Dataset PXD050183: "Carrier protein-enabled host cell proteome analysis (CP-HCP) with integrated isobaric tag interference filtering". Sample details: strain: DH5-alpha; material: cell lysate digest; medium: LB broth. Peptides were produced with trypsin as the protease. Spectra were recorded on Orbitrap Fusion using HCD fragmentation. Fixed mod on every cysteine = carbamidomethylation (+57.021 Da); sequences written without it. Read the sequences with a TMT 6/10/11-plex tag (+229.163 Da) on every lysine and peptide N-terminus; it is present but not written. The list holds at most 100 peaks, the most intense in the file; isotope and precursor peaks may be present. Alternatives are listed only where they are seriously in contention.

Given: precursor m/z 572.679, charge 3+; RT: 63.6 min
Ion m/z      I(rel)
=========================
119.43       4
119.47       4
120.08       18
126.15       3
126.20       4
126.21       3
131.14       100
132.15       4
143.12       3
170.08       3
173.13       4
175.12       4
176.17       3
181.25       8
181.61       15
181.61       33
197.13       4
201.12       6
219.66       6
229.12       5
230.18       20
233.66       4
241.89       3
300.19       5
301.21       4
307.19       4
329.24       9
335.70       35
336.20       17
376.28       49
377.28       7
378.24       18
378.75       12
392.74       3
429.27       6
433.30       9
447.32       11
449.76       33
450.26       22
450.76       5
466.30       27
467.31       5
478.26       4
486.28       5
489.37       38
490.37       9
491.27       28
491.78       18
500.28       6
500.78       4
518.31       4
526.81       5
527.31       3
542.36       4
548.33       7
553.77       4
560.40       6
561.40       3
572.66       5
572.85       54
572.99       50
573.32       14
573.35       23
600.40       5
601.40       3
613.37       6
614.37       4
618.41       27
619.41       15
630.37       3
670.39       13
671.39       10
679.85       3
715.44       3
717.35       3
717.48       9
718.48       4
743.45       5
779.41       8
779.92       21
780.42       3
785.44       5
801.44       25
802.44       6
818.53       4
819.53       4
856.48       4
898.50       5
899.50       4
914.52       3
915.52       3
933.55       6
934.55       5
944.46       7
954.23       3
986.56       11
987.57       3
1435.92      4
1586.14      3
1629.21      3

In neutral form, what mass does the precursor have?
1715.015 Da, the result of (m/z minus 1.00728) times 3.

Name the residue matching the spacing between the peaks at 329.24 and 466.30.
With a residue mass of 137.06, histidine (H) matches the gap of 137.06.

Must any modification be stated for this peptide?
No modifications to list.

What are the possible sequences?
VHFGIDTVELK [confident, 99%]

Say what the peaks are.
376.28	y1
489.37	y2
618.41	y3
717.48	y4
818.53	y5
933.55	y6
329.24	b1
466.30	b2
233.66	b2^2+
613.37	b3
307.19	b3^2+
670.39	b4
335.70	b4^2+
898.50	b6
449.76	b6^2+
500.28	b7^2+
600.40	y3-H2O
491.27	b7-H2O^2+
201.12	int TV
229.12	int ID
120.08	imm(F)
131.14	tag reporter
132.15	tag reporter iso1
336.20	b4^2+ iso1
377.28	y1 iso1
450.26	b6^2+ iso1
450.76	b6^2+ iso2
467.31	b2 iso1
490.37	y2 iso1
491.78	b7-H2O^2+ iso1
500.78	b7^2+ iso1
601.40	y3-H2O iso1
614.37	b3 iso1
619.41	y3 iso1
671.39	b4 iso1
718.48	y4 iso1
899.50	b6 iso1
934.55	y6 iso1

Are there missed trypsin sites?
No.